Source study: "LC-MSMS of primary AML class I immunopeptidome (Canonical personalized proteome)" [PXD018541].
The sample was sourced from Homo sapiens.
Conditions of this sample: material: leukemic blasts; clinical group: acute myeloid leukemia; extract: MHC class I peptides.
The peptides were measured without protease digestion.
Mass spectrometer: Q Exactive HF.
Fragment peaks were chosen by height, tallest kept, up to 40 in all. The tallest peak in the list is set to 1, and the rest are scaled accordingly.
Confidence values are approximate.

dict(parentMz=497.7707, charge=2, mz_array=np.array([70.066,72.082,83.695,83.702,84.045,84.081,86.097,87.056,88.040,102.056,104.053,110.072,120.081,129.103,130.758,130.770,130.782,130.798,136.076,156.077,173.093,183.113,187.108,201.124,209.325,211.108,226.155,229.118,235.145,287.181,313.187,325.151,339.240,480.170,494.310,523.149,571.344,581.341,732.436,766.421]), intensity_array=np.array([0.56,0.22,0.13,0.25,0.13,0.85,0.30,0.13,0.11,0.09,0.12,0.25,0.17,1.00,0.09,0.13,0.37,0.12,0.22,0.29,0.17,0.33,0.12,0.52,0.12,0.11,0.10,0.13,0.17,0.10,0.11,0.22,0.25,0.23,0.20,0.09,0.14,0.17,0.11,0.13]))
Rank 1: EVNASPLKH (prob. 0.98)
PTMs: none | Chemical formula: C43H71N13O14 | Precursor mass error: +2.5 ppm | Bond coverage: 4 of 8 | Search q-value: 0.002 | Source protein: Mitofusin-2 (MFN2, O95140) | Residues: 23-31 | Taxon: Homo sapiens | Residues whose order the peaks leave open: E1-V2, N3-A4, P6-K8
Ions assigned: Imm-K-NH3 at 84.081, Imm-P at 70.066, a2 at 201.124, Imm-L/I at 86.097, y1 at 156.077, internal-PLK at 339.240, Imm-H at 110.072, Imm-V at 72.082, b3-H2O at 325.151, y4 at 494.310, y5 at 581.341, b2 at 229.118, Imm-E-H2O at 84.045, Imm-N at 87.056, y7 at 766.421, b2-H2O at 211.108, a1 at 102.056